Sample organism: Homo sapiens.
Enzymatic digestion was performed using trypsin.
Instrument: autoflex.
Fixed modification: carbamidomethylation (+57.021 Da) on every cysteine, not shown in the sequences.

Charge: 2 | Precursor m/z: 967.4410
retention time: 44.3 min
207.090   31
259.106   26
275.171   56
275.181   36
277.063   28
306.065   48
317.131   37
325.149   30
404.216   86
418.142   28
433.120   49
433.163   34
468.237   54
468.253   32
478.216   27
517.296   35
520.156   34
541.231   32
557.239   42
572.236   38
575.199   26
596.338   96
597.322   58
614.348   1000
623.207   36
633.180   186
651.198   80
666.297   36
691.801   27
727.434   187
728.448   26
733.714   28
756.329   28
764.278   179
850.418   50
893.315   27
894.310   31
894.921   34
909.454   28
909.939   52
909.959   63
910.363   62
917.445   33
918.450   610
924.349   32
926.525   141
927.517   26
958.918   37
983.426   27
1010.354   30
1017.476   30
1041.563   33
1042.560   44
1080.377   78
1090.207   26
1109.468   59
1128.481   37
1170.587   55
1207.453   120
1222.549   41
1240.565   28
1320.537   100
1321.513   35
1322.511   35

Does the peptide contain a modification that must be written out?
Yes: phosphorylation on S2.

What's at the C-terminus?
Lysine, symbol K.

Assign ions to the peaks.
y2 +QK (275.17), y3 +E (404.22), y4 +L (517.30), y5 +P (614.35), y6 +L (727.43), y8 +AQ (926.53), y9 +D (1041.56), y10 +E (1170.59), b3 +HS[Phospho]Q (433.12), b4 +S (520.16), b5 +M (651.20), b6 +I (764.28), b7 +E (893.32), b10 +DAQ (1207.45), b11 +L (1320.54), y5-H2O (596.34), y5-NH3 (597.32), b2-H3PO4 (207.09), b5-H2O (633.18), b6-H3PO4 (666.30), b8-H3PO4 (910.36), b10-H3PO4 (1109.47), b11-H3PO4 (1222.55), parent-H3PO4++ (918.45), parent-NH3++ (958.92)

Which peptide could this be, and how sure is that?
HS[Phospho]QSMIEDAQLPLEQK
How sure: very likely